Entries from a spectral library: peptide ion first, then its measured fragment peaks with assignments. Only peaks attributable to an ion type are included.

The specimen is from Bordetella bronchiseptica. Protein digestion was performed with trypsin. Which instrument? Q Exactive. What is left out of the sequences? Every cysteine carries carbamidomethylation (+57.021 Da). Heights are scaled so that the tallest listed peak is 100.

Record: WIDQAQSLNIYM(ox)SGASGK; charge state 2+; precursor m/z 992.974
m_z=101.0713; y=28; ann=Imm-Q
m_z=129.1027; y=43; ann=y1-H2O
m_z=130.0865; y=11; ann=y1-NH3
m_z=136.0759; y=23; ann=Imm-Y
m_z=147.1128; y=19; ann=y1
m_z=159.0913; y=58; ann=Imm-W
m_z=204.1338; y=25; ann=y2
m_z=272.1763; y=100; ann=a2
m_z=291.1660; y=21; ann=y3
m_z=300.1702; y=22; ann=b2
m_z=315.1303; y=25; ann=int. DQA
m_z=357.1755; y=12; ann=int. IDQ
m_z=391.1937; y=11; ann=int. NIY
m_z=415.1957; y=17; ann=b3
m_z=419.2249; y=12; ann=y5
m_z=506.2563; y=25; ann=y6
m_z=589.2956; y=17; ann=y7-CH4SO
m_z=614.2894; y=16; ann=b5
m_z=653.2885; y=18; ann=y7
m_z=816.3590; y=34; ann=y8
m_z=929.4486; y=13; ann=y9
m_z=1043.4801; y=21; ann=y10
m_z=1243.5892; y=19; ann=y12
m_z=1442.6722; y=13; ann=y14
Certainty: 99%

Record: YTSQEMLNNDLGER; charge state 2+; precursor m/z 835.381
m_z=101.0715; y=26; ann=Imm-Q
m_z=102.0555; y=14; ann=Imm-E
m_z=104.0542; y=11; ann=Imm-M
m_z=112.0870; y=17; ann=Imm-R-NH3
m_z=136.0759; y=100; ann=Imm-Y
m_z=175.1189; y=68; ann=y1
m_z=237.1230; y=43; ann=a2
m_z=247.1075; y=17; ann=b2-H2O
m_z=265.1181; y=22; ann=b2
m_z=345.1395; y=20; ann=int. SQE
m_z=361.1869; y=12; ann=y3
m_z=474.2691; y=44; ann=y4
m_z=817.3741; y=56; ann=y7
m_z=930.4569; y=57; ann=y8
m_z=1061.5039; y=27; ann=y9
m_z=1190.5502; y=44; ann=y10
Certainty: 99%

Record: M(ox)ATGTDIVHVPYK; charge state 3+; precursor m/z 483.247
m_z=110.0718; y=100; ann=Imm-H
m_z=129.1025; y=40; ann=y1-H2O
m_z=130.0865; y=41; ann=y1-NH3
m_z=131.0814; y=8; ann=int. TG-CO
m_z=136.0759; y=21; ann=Imm-Y
m_z=141.0661; y=7; ann=int. TG-H2O
m_z=145.0967; y=5; ann=int. AT-CO
m_z=147.1130; y=42; ann=y1
m_z=155.0816; y=32; ann=b2-CH4SO
m_z=159.0766; y=10; ann=int. TG
m_z=169.1341; y=4; ann=int. VP-CO
m_z=173.0921; y=8; ann=int. AT
m_z=191.0851; y=43; ann=a2
m_z=197.1291; y=5; ann=int. VP
m_z=209.1405; y=17; ann=int. VH-CO
m_z=219.0797; y=21; ann=b2
m_z=233.1284; y=32; ann=int. PY-CO
m_z=237.1348; y=35; ann=int. VH
m_z=256.0921; y=8; ann=int. GTD-H2O
m_z=256.1292; y=7; ann=b3-CH4SO
m_z=261.1238; y=16; ann=int. PY
m_z=274.1043; y=6; ann=int. GTD
m_z=292.1657; y=4; ann=y2-H2O
m_z=310.1764; y=25; ann=y2
m_z=322.1822; y=7; ann=y5++
m_z=336.2035; y=12; ann=int. VHV
m_z=350.2178; y=8; ann=int. IVH
m_z=375.1499; y=7; ann=int. TGTD
m_z=407.2295; y=83; ann=y3
m_z=449.2903; y=4; ann=int. IVHV
m_z=465.2485; y=8; ann=int. DIVH
m_z=506.2979; y=18; ann=y4
m_z=529.2253; y=11; ann=b6-CH4SO
m_z=642.3093; y=12; ann=b12-H2O++
m_z=643.3538; y=9; ann=y5
m_z=724.3644; y=7; ann=p++
m_z=741.3781; y=11; ann=b8-CH4SO
Certainty: 99%